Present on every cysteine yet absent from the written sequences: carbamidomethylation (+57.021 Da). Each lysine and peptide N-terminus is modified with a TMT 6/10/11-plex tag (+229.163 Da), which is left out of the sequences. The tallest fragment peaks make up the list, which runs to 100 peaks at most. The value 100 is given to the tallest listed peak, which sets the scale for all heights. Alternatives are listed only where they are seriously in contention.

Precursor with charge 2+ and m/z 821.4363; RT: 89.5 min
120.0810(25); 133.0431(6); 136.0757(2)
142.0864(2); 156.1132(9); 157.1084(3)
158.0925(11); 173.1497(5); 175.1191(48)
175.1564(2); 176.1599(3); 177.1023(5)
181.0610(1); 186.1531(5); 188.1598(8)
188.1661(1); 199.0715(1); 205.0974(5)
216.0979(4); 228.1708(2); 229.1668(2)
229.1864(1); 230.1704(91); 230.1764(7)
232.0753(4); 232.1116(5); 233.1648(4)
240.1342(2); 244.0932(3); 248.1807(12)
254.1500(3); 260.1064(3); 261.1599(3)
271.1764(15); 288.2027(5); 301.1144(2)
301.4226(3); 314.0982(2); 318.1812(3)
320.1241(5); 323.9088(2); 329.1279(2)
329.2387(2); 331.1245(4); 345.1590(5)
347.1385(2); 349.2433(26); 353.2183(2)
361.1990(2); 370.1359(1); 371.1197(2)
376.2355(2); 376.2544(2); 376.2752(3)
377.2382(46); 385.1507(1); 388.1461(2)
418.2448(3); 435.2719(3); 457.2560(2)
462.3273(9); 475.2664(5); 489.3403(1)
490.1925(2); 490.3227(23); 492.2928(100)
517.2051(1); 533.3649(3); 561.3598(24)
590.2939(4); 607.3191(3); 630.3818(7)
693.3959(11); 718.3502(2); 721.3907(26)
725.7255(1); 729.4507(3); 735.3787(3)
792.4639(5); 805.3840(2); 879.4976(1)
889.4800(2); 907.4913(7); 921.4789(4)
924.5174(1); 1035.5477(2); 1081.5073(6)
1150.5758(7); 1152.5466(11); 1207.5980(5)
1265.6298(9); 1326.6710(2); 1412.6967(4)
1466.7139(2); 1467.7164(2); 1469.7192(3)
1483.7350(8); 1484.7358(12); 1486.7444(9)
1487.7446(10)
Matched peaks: y1 175.1191; y2 288.2027; y3 435.2719; y4 492.2928; y5 607.3191; y6 735.3787; y8 921.4789; y9 1081.5073; y10 1152.5466; y11 1265.6298; b1 377.2382; b2 490.3227; b3 561.3598; b4 721.3907; b6 907.4913; b7 1035.5477; b8 1150.5758; b9 1207.5980; y1-H2O 157.1084; y1-NH3 158.0925; y2-NH3 271.1764; y3-NH3 418.2448; y4-NH3 475.2664; y5-NH3 590.2939; y6-NH3 718.3502; y7-NH3 805.3840; b6-H2O 889.4800; a1 349.2433; a2 462.3273; a3 533.3649; a4 693.3959; a6 879.4976; internal GF-CO 177.1023; internal GF 205.0974; internal SQ 216.0979; internal AC 232.0753; internal CV-CO 232.1116; internal FL-CO 233.1648; internal QD 244.0932; internal CV 260.1064; internal FL 261.1599; internal QDG 301.1144; internal GFL 318.1812; internal DGF 320.1241; internal CVS-H2O 329.1279; internal SQD 331.1245; internal LAC 345.1590; internal CVS 347.1385; internal SQDG 388.1461; F immonium 120.0810; C(cam) immonium 133.0431; cleaved tag 230.1704
Proposed peptide: FLACVSQDGFLR
Estimated confidence: 0.99
Formula: C71[13C]4H117N18[15N]O20S | Monoisotopic mass: 1640.8548 Da | Error: +2.0 ppm | Cleavages seen: 10 of 11 | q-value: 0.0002 | Measured neutral mass: 1640.858 Da

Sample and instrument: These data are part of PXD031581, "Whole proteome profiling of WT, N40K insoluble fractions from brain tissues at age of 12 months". Taxonomy: Mus musculus. Experimental condition: run type: fraction series; material: hippocampus; time: 12 months of age; extract: RIPA-insoluble fraction (8 M urea, 2% SDS); tmt mix: wild type and N40K transgenic; fraction: 30. The proteins had been digested by trypsin. The spectra come from Q Exactive HF, and fragmentation was by HCD.